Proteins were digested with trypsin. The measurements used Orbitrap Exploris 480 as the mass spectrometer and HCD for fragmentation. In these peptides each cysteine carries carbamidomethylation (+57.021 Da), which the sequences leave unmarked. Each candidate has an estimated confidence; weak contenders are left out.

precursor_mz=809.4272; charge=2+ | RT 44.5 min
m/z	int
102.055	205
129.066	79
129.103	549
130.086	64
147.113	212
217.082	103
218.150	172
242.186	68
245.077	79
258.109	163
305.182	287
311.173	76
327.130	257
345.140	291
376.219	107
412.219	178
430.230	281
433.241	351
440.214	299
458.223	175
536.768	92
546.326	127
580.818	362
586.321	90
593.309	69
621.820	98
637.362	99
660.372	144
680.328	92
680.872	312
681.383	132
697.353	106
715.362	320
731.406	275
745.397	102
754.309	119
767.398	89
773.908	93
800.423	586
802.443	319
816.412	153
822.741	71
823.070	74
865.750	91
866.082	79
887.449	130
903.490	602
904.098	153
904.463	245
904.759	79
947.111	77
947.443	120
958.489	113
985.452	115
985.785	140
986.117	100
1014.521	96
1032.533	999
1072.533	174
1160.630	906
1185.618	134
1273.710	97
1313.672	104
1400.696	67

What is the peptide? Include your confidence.
AGESIKETAANIGASAK (99%)

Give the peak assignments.
y11: 1032.533
y12: 1160.630
y10: 903.490
p-H2O^2+: 800.423
y1-H2O: 129.103
y12^2+: 580.818
y5: 433.241
b7: 715.362
y9: 802.443
y14^2+: 680.872
b5-H2O: 440.214
b4: 345.140
y3: 305.182
a5: 430.230
y8: 731.406
b4-H2O: 327.130
y1: 147.113
imm E: 102.055
b5: 458.223
b11: 1072.533
y2: 218.150
b3: 258.109
b8: 816.412
y7: 660.372
b12: 1185.618
b9: 887.449
y6: 546.326
b10: 958.489
y4: 376.219
b7-H2O: 697.353
b14: 1313.672
internal ES: 217.082
y15^2+: 745.397
y13^2+: 637.362
b13^2+: 621.820
y13: 1273.710
y11-H2O: 1014.521
y16^2+: 773.908
b11^2+: 536.768
b6: 586.321
b2: 129.066
b12^2+: 593.309
internal IK: 242.186
b15: 1400.696
y1-NH3: 130.086

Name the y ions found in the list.
y1, y2, y3, y4, y5, y6, y7, y8, y9, y10, y11, y12, y13, y14, y15 and y16.